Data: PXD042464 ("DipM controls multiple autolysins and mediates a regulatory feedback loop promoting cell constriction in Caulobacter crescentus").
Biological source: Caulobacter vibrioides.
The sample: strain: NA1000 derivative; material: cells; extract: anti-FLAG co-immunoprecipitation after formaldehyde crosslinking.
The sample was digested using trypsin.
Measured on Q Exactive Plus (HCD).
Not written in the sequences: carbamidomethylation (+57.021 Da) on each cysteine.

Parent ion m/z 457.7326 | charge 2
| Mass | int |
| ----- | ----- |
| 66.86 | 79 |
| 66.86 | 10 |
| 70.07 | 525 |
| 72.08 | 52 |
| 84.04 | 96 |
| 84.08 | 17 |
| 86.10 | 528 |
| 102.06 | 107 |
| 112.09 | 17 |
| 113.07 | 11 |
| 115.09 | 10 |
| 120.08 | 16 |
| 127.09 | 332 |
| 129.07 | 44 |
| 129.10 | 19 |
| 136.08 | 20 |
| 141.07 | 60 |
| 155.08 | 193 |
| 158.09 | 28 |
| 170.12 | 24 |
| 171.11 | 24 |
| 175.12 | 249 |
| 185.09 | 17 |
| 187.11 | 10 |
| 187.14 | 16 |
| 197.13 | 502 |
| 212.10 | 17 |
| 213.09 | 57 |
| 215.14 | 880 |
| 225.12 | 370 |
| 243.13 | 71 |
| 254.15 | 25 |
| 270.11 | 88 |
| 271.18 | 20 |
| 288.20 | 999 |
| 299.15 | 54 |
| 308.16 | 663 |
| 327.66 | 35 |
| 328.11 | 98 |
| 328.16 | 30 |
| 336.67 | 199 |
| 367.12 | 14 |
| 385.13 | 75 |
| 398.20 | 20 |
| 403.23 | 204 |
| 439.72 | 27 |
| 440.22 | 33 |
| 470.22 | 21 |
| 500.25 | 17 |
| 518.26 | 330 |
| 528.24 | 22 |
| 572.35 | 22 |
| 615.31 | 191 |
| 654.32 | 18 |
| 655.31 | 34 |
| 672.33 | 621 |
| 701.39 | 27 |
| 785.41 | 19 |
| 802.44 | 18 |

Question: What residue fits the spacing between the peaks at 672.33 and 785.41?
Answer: For a gap of 113.08, the match is leucine or isoleucine (L/I), with residue mass 113.08.

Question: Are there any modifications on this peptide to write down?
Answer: Negative.

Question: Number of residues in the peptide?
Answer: Its length is 8 residues.

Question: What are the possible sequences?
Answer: ELGPDDIR
ID confidence: 99%
Lower-ranked matches: nothing close

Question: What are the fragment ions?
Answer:
175.12: y1+ +R
288.20: y2+ +I
403.23: y3+ +D
518.26: y4+ +D
615.31: y5+ +P
308.16: y5++
672.33: y6+ +G
336.67: y6++
785.41: y7+ +L
243.13: b2+ +EL
158.09: y1-NH3+
271.18: y2-NH3+
500.25: y4-H2O+
299.15: y5-H2O++
654.32: y6-H2O+
655.31: y6-NH3+
327.66: y6-H2O++
328.16: y6-NH3++
225.12: b2-H2O+
102.06: a1+
215.14: a2+
127.09: GP-CO internal
155.08: GP internal
171.11: LG internal
185.09: PD-CO internal
213.09: PD internal
270.11: GPD internal
328.11: PDD internal
385.13: GPDD internal
70.07: imm. P
84.04: imm. E-H2O
86.10: imm. L/I
112.09: imm. R-NH3

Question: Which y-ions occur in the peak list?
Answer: y1, y2, y3, y4, y5, y6 and y7.

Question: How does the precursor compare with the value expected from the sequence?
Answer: From the calculated m/z, 457.7325, an error of +0.1 ppm follows.

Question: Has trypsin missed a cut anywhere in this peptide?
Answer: It has none.